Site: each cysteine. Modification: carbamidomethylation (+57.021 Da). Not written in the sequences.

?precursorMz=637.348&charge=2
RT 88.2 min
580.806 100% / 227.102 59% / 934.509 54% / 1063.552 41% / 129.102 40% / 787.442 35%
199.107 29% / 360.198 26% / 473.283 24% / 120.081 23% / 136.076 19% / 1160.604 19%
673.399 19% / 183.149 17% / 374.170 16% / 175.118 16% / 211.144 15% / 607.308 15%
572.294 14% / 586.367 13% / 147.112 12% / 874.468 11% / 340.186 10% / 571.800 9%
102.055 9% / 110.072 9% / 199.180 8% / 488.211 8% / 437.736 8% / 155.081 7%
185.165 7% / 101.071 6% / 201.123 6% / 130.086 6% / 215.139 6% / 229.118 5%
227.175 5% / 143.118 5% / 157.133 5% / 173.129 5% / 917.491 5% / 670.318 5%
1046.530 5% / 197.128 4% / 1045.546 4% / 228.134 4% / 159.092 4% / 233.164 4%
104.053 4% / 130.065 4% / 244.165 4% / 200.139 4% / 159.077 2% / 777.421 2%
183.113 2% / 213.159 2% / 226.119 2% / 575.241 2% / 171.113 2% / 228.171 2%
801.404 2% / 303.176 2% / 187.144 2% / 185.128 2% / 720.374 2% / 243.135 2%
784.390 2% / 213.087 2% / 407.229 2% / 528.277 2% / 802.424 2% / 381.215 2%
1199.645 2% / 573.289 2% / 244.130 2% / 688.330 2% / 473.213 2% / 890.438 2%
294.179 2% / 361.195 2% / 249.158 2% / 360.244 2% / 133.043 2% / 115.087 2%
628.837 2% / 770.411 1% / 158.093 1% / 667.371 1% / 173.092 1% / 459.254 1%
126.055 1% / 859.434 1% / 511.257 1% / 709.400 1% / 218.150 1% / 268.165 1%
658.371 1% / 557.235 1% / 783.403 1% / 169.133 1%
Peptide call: IPEFNSIIGQR (0.99)
Monoisotopic mass: 1272.6826 Da
Explained intensity: 72%
Identified fragments: 580.806 (y10^2); 227.102 (PE internal); 934.509 (y8); 1063.552 (y9); 787.442 (y7); 199.107 (PE-CO internal); 360.198 (y3); 473.283 (y4); 120.081 (F immonium); 1160.604 (y10); 673.399 (y6); 183.149 (a2); 374.170 (PEF internal); 175.118 (y1); 211.144 (b2); 572.294 (y10-NH3^2); 586.367 (y5); 340.186 (b3); 571.800 (y10-H2O^2); 102.055 (E immonium); 199.180 (II-CO internal); 488.211 (PEFN internal); 101.071 (Q immonium); 201.123 (SI internal); 227.175 (II internal); 143.118 (IG-CO internal); 173.129 (SI-CO internal); 917.491 (y8-NH3); 670.318 (b6-H2O); 1046.530 (y9-NH3); 1045.546 (y9-H2O); 183.113 (SI-H2O internal); 575.241 (PEFNS internal); 171.113 (IG internal); 303.176 (y2); 784.390 (b7-NH3); 688.330 (b6); 628.837 (parent-NH3^2); 770.411 (y7-NH3); 158.093 (y1-NH3); 783.403 (b7-H2O)

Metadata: The enzyme used for digestion was trypsin.